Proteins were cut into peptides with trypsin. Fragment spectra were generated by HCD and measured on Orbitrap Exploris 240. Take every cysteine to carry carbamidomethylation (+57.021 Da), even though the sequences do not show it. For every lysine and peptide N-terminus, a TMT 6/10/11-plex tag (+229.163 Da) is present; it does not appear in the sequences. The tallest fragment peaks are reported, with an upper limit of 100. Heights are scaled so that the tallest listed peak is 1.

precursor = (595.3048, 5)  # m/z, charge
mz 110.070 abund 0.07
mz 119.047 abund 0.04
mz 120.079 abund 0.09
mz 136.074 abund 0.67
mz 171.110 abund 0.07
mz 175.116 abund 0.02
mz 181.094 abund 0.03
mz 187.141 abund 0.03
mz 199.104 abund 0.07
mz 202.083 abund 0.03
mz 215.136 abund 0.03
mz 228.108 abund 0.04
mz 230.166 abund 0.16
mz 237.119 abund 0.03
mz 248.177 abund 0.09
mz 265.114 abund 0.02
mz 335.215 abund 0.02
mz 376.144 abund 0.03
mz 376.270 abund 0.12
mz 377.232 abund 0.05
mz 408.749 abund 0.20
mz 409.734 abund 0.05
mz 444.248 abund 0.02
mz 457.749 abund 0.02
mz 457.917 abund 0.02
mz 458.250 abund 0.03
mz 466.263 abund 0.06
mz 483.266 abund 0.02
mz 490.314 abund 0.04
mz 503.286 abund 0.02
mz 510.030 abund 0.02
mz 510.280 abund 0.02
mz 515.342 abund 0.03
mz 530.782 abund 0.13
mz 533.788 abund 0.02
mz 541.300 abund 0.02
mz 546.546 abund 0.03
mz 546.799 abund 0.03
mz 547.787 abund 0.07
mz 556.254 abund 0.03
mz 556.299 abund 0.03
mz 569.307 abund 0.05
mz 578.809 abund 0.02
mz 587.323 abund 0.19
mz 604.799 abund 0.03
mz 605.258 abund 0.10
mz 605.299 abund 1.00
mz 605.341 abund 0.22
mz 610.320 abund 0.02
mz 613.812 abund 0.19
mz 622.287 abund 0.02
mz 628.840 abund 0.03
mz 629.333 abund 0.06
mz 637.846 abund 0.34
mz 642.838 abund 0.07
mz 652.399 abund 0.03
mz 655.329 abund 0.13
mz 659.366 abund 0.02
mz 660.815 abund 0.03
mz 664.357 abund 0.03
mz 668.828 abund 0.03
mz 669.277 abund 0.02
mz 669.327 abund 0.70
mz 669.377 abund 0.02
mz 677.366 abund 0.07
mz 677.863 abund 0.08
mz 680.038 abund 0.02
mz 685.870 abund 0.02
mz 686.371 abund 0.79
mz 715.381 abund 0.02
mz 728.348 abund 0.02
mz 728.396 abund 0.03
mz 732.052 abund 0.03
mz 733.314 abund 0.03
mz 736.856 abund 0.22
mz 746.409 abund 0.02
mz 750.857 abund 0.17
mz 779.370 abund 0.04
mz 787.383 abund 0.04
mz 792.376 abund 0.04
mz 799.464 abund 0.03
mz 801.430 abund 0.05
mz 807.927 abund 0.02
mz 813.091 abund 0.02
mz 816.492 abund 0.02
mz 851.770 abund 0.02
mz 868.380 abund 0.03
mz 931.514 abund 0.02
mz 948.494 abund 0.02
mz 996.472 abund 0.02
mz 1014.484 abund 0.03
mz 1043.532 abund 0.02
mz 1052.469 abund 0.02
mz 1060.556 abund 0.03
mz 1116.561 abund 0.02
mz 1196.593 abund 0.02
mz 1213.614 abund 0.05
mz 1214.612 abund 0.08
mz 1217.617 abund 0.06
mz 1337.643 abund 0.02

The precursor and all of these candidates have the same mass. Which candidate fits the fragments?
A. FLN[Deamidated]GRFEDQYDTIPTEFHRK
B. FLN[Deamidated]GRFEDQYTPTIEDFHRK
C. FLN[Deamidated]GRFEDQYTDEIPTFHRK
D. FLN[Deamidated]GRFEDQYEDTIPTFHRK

The answer is FLN[Deamidated]GRFEDQYTPTIEDFHRK, option B. b and y ions matched in the spectrum: 15 for A, 22 for B, 16 for C and 14 for D.

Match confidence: firm, 99%
Explained peaks: 110.070 -> Imm-H; 120.079 -> Imm-F; 136.074 -> Imm-Y; 171.110 -> TP-CO internal; 181.094 -> TP-H2O internal; 187.141 -> TI-CO internal; 199.104 -> TP internal; 215.136 -> TI internal; 230.166 -> tag ion; 237.119 -> YT-CO internal; 265.114 -> YT internal; 335.215 -> y3^2; 376.270 -> y1; 377.232 -> b1; 408.749 -> y4^2; 409.734 -> b5^2; 457.749 -> y5-NH3^2; 457.917 -> y9^3; 458.250 -> y9^3 M+1; 466.263 -> y5^2; 483.266 -> b6^2; 490.314 -> b2; 515.342 -> y2-NH3; 530.782 -> y6^2; 547.787 -> b7^2; 556.254 -> DFHR internal; 578.809 -> y7-NH3^2; 587.323 -> y7^2; 605.299 -> b8^2; 605.341 -> b3; 628.840 -> y8-H2O^2; 629.333 -> y8-NH3^2; 637.846 -> y8^2; 652.399 -> y3-NH3; 660.815 -> b9-NH3^2; 669.327 -> b9^2; 677.366 -> y9-H2O^2; 677.863 -> y9-NH3^2; 686.371 -> y9^2; 750.857 -> b10^2; 792.376 -> b11-H2O^2; 799.464 -> y4-NH3; 801.430 -> b5-NH3; 816.492 -> y4; 931.514 -> y5; 948.494 -> b6-NH3; 1043.532 -> y6-NH3; 1060.556 -> y6; 1337.643 -> b9